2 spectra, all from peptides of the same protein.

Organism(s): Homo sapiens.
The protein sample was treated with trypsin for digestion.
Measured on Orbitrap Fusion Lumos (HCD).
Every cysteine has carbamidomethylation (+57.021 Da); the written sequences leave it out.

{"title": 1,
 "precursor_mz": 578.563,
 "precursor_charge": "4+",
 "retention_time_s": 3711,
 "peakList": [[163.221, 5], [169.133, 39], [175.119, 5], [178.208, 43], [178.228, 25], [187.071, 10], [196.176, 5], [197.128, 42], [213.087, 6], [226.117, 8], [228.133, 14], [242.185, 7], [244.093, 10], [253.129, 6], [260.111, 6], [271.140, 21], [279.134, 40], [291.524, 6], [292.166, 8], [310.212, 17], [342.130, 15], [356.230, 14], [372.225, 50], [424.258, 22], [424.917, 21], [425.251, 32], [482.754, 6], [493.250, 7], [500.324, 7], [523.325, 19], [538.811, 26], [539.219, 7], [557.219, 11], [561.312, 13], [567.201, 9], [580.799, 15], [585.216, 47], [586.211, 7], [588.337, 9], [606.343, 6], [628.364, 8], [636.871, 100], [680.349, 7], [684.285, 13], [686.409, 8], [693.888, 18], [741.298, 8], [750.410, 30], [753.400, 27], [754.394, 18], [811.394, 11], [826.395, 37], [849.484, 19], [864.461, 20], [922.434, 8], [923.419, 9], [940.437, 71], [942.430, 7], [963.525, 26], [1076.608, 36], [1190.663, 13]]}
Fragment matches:
* 372.225 = y(3) +PQK
* 500.324 = y(4) +K
* 750.410 = y(6) +SY
* 849.484 = y(7) +V
* 425.251 = y(7)++
* 963.525 = y(8) +N
* 1076.608 = y(9) +L
* 538.811 = y(9)++
* 588.337 = y(10)++ +V
* 636.871 = y(11)++ +P
* 424.917 = y(11)+++
* 686.409 = y(12)++ +V
* 356.230 = b(2) +LK[GG]
* 811.394 = b(7)
* 940.437 = b(8) +E
* 628.364 = y(11)-NH3++
* 922.434 = b(8)-H2O
* 923.419 = b(8)-NH3
* 169.133 = int VP-CO
* 187.071 = int EG
* 197.128 = int VP
* 213.087 = int PD
* 226.117 = int PQ
* 228.133 = int LN
* 244.093 = int EGG
* 292.166 = int YK
* 310.212 = int PVL
* 342.130 = int PDE
* 424.258 = int PVLN
* 523.325 = int PVLNV
* 585.216 = int PDEGGE
Suggested sequence: LK[GG]PDEGGEVPVLNVSYKPQK, 99%

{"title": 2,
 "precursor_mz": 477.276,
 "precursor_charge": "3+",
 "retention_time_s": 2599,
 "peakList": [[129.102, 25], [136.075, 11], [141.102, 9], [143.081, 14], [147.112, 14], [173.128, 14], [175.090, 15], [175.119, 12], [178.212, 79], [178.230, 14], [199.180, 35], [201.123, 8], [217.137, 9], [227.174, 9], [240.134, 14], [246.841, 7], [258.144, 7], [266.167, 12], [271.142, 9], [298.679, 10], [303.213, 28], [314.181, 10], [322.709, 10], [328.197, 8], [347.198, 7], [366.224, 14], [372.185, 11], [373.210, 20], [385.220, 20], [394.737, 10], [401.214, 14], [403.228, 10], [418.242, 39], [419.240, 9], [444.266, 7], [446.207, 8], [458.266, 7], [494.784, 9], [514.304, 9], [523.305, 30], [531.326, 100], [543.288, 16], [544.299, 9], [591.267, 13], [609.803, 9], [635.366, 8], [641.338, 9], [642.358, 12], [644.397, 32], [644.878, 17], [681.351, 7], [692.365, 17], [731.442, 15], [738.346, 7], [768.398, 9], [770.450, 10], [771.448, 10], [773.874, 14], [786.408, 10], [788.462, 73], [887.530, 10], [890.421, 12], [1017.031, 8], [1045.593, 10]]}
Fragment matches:
* 147.112 = y(1) +K
* 303.213 = y(2) +R
* 418.242 = y(3) +D
* 531.326 = y(4) +L
* 266.167 = y(4)++
* 322.709 = y(5)++ +I
* 731.442 = y(6) +S
* 366.224 = y(6)++
* 788.462 = y(7) +G
* 394.737 = y(7)++
* 887.530 = y(8) +V
* 444.266 = y(8)++
* 494.784 = y(9)++ +T
* 1045.593 = y(10) +G
* 523.305 = y(10)++
* 143.081 = b(2) +AA
* 385.220 = b(3) +K[GG]
* 543.288 = b(5) +GT
* 642.358 = b(6) +V
* 786.408 = b(8) +GS
* 129.102 = y(1)-H2O
* 401.214 = y(3)-NH3
* 514.304 = y(4)-NH3
* 770.450 = y(7)-H2O
* 771.448 = y(7)-NH3
* 635.366 = y(11)-H2O++
* 768.398 = b(8)-H2O
* 173.128 = int TV-CO
* 199.180 = int IL-CO
* 201.123 = int TV
* 227.174 = int IL
* 240.134 = int GTV-H2O
* 258.144 = int GTV
* 314.181 = int AK[GG]
Suggested sequence: AAK[GG]GTVGSILDRK, 99%

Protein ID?
ATP-binding cassette sub-family E member 1 (ABCE1, P61221).

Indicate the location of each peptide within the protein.
AAKGTVGSILDRK (179-191), LKPDEGGEVPVLNVSYKPQK (396-415).

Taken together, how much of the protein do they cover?
Out of 599 residues, 33; that is 6%.